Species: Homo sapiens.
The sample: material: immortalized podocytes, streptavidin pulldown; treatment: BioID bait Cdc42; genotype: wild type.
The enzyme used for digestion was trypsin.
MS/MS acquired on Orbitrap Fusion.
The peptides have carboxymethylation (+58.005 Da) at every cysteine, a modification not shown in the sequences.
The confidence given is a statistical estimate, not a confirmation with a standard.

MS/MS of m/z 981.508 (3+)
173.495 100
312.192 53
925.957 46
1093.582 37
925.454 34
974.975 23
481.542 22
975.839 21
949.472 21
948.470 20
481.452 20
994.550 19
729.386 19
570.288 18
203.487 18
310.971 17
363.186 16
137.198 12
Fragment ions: 363.186 y3, 948.470 y8, 925.454 y16^2+, 974.975 y17^2+, 312.192 b3, 994.550 b8, 975.839 prec-NH3^3+, 925.957 y16^2+ M+1, 949.472 y8 M+1
Candidate: TPIIWFHVVPAANKEQYEQLSQSEK
Conf.: about even